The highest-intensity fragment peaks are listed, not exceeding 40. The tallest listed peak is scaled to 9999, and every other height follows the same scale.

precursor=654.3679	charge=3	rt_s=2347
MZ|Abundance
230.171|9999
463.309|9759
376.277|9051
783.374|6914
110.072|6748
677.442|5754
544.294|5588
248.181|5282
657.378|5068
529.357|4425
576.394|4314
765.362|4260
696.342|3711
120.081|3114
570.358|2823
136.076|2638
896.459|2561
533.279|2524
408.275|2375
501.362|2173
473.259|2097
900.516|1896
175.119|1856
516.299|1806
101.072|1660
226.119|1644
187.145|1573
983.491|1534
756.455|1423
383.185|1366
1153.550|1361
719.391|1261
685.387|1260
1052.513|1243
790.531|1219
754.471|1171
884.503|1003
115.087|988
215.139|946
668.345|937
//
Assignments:
- cleaved tag, 230.17
- y2, 463.31
- y1, 376.28
- b5, 783.37
- y4, 677.44
- y3, 576.39
- b5-H2O, 765.36
- b4, 696.34
- imm. Y, 136.08
- b6, 896.46
- b3, 533.28
- internal TL-CO, 187.15
- b7, 983.49
- b8-H2O, 1052.51
- y5, 790.53
- internal TL, 215.14
- a4, 668.35
Top hit: (+229.16)-DSTYSLSSTLTLSK(+229.16) (prob. 0.99)
Mods: a TMT 6/10/11-plex tag on the N-terminus and a TMT 6/10/11-plex tag on K14 | Elemental formula: C80[13C]8H147N17[15N]2O30 | Matched intensity: 54% | Backbone bonds with an ion: 10 of 13 | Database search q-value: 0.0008 | Precursor neutral mass: 1960.082 Da | Stretches of unproven order: D1-T3, S8-T9

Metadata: The biological material was derived from Homo sapiens. Sample conditions: run type: fraction series; material: synovial tissue; mixed groups: rheumatoid arthritis pools and osteoarthritis pools; extract: high pH reversed-phase peptide fraction. Proteins were cut into peptides with trypsin. Spectra were acquired by HCD fragmentation; the instrument was Q Exactive.